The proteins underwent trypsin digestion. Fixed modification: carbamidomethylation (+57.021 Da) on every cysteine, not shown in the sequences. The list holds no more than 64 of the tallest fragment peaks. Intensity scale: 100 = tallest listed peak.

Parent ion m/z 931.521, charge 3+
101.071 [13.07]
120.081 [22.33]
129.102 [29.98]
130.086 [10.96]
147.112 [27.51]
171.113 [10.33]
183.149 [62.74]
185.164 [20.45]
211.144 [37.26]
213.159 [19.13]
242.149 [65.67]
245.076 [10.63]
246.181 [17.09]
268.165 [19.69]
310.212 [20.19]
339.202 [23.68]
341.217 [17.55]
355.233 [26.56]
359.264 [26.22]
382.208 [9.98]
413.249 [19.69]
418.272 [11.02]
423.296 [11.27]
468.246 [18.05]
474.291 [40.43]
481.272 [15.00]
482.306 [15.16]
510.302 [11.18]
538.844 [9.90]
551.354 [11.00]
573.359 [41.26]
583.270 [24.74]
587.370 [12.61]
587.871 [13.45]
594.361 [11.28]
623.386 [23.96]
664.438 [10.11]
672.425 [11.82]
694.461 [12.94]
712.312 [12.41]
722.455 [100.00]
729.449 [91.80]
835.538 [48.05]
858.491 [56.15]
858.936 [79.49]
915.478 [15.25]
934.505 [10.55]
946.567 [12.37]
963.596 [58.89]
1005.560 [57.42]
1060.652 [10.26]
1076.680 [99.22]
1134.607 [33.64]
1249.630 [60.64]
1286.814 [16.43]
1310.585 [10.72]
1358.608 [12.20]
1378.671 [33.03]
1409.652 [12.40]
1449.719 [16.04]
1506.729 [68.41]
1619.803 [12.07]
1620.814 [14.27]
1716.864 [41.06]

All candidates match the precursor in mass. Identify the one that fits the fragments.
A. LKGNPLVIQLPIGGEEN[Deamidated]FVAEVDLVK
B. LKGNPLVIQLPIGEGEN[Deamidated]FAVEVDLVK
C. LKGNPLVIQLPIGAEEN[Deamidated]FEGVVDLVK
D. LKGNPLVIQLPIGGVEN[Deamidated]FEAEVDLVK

Option C, LKGNPLVIQLPIGAEEN[Deamidated]FEGVVDLVK.

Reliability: secure, 98%
Fragment ions:
101.07 immonium Q
120.08 immonium F
129.10 y1-H2O
130.09 y1-NH3
147.11 y1
171.11 int IG
183.15 int PL-CO
185.16 int LV-CO
211.14 int PL
213.16 int LV
242.15 int IQ
245.08 int EN[Deamidated]
246.18 y2
268.17 int PIG
310.21 int PLV
339.20 int QLP
341.22 int VIQ
355.23 int IQL
359.26 y3
382.21 int GNPL
413.25 b4
418.27 b8^2
423.30 int PLVI
468.25 int PIGAE
474.29 y4
482.31 b9^2
510.30 b5
538.84 b10^2
551.35 int PLVIQ
573.36 y5
587.37 b11^2
587.87 b11^2 M+1
623.39 b6
664.44 int PLVIQL
672.43 y6
694.46 a7
722.46 b7
729.45 y7
835.54 b8
858.49 y8
858.94 y16^2
915.48 y17^2
946.57 b9-NH3
963.60 b9
1005.56 y9
1076.68 b10
1249.63 y11
1286.81 b12
1378.67 y12
1449.72 y13
1506.73 y14
1619.80 y15
1620.81 y15 M+1
1716.86 y16